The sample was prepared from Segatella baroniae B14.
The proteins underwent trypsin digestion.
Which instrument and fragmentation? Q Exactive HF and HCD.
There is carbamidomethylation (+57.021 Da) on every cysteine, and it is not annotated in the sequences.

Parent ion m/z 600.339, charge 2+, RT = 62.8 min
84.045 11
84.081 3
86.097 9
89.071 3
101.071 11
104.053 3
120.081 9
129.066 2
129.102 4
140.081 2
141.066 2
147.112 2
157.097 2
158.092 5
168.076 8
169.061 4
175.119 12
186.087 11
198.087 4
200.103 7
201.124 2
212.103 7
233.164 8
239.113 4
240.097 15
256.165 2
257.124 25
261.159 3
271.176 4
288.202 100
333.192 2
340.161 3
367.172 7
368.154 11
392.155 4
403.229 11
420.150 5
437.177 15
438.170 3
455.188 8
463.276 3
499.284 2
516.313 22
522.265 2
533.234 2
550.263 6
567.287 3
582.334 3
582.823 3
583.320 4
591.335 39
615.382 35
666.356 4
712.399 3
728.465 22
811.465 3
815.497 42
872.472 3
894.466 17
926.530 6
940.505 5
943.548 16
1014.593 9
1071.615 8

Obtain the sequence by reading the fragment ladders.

The precursor ion (m/z 600.339, charge 2+) has a neutral mass of 1198.663 Da.

Beginning at water plus a proton (19.018), read the y ions from the C-terminus:
y1 175.119: +156.101 = R
y2 288.202: +113.083 = L/I
y3 403.229: +115.027 = D
y4 516.313: +113.084 = L/I
y5 615.382: +99.069 = V
y6 728.465: +113.083 = L/I
y7 815.497: +87.032 = S
y8 943.548: +128.051 = Q
y9 1014.593: +71.045 = A
y10 1071.615: +57.022 = G
From the last y ion to the whole peptide (MH+): 128.06 = Q

b ions, from the N-terminus, starting at a proton (1.007):
b2 186.087: +185.080 = a gap (could be A + N, or G + Q, in either order)
b3 257.124: +71.037 = A

So the match is QGAQSLVLDLR, and its mass works out to 1198.667 Da. The mass differences alone cannot distinguish L from I.

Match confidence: 99%
Annotated peaks: {"immonium Q-NH3": 84.05, "immonium L/I": 86.10, "a1": 101.07, "int. GA": 129.07, "a2": 158.09, "b2-H2O": 168.08, "b2-NH3": 169.06, "y1": 175.12, "b2": 186.09, "int. AQ": 200.10, "int. SL": 201.12, "b3-H2O": 239.11, "b3-NH3": 240.10, "b3": 257.12, "y2-NH3": 271.18, "y2": 288.20, "b4-H2O": 367.17, "b4-NH3": 368.15, "y3": 403.23, "b5-NH3": 455.19, "y8-H2O++": 463.28, "y4-NH3": 499.28, "y4": 516.31, "b6-H2O": 567.29, "precursor-H2O++": 591.34, "y5": 615.38, "b7-H2O": 666.36, "y6": 728.47, "y7": 815.50, "b9-H2O": 894.47, "y8-NH3": 926.53, "y8": 943.55, "y9": 1014.59, "y10": 1071.62}